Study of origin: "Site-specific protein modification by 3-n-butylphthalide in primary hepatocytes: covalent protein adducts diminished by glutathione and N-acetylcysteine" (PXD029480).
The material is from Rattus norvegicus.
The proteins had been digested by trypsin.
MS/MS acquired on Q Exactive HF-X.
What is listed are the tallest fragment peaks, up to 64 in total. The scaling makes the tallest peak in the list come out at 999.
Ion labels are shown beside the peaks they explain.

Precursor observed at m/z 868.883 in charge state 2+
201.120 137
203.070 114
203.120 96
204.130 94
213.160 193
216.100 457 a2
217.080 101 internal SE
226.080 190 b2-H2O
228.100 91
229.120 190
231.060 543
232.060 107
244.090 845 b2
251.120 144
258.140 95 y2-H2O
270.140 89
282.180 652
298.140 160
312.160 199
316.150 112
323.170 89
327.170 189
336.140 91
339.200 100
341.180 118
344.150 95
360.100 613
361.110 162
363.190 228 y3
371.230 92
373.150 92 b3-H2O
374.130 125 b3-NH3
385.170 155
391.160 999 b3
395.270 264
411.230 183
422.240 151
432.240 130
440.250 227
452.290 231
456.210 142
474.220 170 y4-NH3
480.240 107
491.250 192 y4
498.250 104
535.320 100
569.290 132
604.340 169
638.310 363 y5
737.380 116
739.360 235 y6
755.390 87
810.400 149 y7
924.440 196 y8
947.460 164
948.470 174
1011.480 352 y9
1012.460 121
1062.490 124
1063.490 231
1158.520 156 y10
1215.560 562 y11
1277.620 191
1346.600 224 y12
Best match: NEFMGFSNATFQSEK
Probability: 0.99
Cleavages seen: 11 of 14
Precursor neutral mass: 1735.751 Da